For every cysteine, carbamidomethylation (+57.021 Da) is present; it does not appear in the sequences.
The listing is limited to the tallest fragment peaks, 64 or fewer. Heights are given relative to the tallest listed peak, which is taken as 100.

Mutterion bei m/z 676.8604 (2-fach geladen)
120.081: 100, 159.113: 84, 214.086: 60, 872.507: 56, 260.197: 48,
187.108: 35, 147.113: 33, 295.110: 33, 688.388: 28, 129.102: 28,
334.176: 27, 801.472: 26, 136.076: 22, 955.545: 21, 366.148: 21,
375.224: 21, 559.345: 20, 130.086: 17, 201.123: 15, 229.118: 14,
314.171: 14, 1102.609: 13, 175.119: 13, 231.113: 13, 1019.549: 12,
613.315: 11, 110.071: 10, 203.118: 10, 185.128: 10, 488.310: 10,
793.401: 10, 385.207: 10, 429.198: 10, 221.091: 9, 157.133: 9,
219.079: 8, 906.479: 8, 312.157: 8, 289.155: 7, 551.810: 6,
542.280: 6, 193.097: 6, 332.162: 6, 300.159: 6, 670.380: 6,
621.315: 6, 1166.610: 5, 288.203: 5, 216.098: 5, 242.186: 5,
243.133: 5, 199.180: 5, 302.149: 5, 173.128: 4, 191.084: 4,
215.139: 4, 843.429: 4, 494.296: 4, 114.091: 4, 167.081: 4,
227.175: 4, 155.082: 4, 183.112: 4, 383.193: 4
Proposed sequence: SVFM[Oxidation]AIEALDLK (confidence 99%)
Mods: oxidation on M4
Calculated mass: 1351.7057 Da
Mass error: +0.4 ppm
Bond coverage: 10 of 11
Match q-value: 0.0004
Source protein: Glutathione S-transferase GST epsilon12 (A0A5Q0TZH2)
Position in protein: 16-27
Organism: Spodoptera frugiperda
Peak annotations: 120.081 imm F; 159.113 a2; 872.507 y8; 260.197 y2; 187.108 b2; 147.113 y1; 295.110 int FM[Oxidation]; 688.388 y6; 129.102 y1-H2O; 334.176 b3; 801.472 y7; 955.545 y9-CH4SO; 366.148 int FM[Oxidation]A; 375.224 y3; 559.345 y5; 130.086 y1-NH3; 201.123 int LD-CO; 229.118 int LD; 314.171 int AIE; 1102.609 y10-CH4SO; 1019.549 y9; 185.128 int AI; 488.310 y4; 385.207 int AIEA; 429.198 int EALD; 157.133 int AI-CO; 219.079 int M[Oxidation]A; 332.162 int M[Oxidation]AI; 670.380 y6-H2O; 1166.610 y10; 242.186 y2-H2O; 243.133 int IE; 191.084 int M[Oxidation]A-CO; 215.139 int IE-CO

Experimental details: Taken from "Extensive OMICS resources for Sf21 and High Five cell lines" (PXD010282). Species in the dataset: Spodoptera frugiperda and Trichoplusia ni. The sample: strain: Sf21; material: cells; extract: tryptic peptides, high pH reversed-phase prefractionated; method: MaxQuant Andromeda peak list, HCD FTMS. Proteolysis was carried out with trypsin. Processing: isotope clusters collapsed and converted to charge 1; other peaks left as measured.